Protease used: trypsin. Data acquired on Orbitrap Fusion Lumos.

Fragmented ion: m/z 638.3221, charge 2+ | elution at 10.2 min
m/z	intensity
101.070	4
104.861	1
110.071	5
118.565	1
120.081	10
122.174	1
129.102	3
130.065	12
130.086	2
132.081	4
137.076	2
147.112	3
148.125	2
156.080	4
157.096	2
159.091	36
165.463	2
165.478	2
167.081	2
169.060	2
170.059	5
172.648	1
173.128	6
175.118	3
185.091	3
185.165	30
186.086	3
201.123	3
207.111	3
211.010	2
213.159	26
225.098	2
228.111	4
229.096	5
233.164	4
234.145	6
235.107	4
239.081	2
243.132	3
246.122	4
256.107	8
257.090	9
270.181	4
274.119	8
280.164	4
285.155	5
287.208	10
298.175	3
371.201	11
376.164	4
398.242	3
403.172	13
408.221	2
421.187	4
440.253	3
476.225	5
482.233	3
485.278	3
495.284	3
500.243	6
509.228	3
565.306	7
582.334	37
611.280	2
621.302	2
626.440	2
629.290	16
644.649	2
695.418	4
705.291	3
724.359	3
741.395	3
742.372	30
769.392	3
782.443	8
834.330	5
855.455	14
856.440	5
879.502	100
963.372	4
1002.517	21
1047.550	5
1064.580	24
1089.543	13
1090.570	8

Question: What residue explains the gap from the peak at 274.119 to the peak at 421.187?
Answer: It works out to 147.068, which fits phenylalanine (F) (residue mass 147.068).

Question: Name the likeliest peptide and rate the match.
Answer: WSFLLEEHSK
Reliability: 99%

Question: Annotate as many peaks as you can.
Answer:
110.071	immonium H
120.081	immonium F
129.102	y1-H2O
130.086	y1-NH3
147.112	y1
159.091	immonium W
234.145	y2
246.122	a2
256.107	b2-H2O
274.119	b2
371.201	y3
403.172	b3-H2O
421.187	b3
482.233	y4-H2O
500.243	y4
611.280	y5-H2O
629.290	y5
724.359	y6-H2O
742.372	y6
855.455	y7
1002.517	y8
1089.543	y9

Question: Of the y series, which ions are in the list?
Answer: y1, y2, y3, y4, y5, y6, y7, y8 and y9.